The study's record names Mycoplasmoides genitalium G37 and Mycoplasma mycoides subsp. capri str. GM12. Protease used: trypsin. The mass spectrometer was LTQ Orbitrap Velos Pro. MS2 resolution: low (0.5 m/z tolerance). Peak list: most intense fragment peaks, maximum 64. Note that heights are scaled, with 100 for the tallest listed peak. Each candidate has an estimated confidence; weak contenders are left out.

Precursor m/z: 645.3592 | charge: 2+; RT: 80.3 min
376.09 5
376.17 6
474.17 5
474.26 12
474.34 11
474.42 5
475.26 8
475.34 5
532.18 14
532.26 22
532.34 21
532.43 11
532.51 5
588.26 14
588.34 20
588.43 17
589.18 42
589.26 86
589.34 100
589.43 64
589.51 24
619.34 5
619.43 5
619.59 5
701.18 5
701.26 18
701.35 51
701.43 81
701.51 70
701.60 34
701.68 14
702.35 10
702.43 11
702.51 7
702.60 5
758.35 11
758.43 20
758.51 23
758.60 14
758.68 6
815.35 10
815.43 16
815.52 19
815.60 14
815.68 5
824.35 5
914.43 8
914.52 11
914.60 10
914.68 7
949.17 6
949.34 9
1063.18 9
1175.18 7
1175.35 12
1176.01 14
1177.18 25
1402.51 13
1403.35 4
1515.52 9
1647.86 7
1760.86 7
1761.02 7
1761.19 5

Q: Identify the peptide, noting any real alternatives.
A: DFIVILGPSGSGK (99%)

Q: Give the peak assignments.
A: b_3 (376.17); y_6 (532.26); b_5 (588.34); y_7 (589.34); b_6 (701.43); b_7 (758.51); y_9 (815.52); y_10 (914.52)

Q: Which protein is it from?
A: Putative ABC transporter ATP-binding protein MG065 (MG065, P47311, Mycoplasma genitalium), residues 263 to 275 (not unique: other genes encoding it, 1).

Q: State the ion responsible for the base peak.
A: That peak, m/z 589.34, is y_7: the last 7 residues (GPSGSGK), charge 1+.

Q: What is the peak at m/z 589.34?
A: At m/z 589.34: y_7, corresponding to the last 7 residues (GPSGSGK), charge 1+.

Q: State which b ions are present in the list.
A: b3, b5, b6 and b7.